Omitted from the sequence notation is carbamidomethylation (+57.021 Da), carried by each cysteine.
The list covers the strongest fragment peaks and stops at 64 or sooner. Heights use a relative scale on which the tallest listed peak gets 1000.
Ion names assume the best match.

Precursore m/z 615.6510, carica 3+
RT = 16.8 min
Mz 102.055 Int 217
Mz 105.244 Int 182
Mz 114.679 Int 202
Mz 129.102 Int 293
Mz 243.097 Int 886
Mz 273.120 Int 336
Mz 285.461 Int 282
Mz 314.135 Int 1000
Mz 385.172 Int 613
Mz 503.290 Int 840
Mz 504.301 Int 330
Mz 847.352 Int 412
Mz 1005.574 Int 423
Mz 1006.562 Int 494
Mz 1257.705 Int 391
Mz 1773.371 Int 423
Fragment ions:
1005.574 y10+
503.290 y10++
243.097 b2+
314.135 b3+
385.172 b4+
129.102 y1-H2O+
102.055 immonium E
Possible identities:
1. (+42.01)-AEAAESAPAPPPAEPAAKK, 60%
2. other, 40%
Neutral mass: 1843.931 Da

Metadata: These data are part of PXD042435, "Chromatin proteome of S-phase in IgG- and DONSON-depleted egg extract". Sample organism: Xenopus laevis. Conditions of this sample: material: egg extract replicating chromatin; fraction: band 10. Protease for the digest: trypsin. Note that the instrument was Orbitrap Fusion Lumos.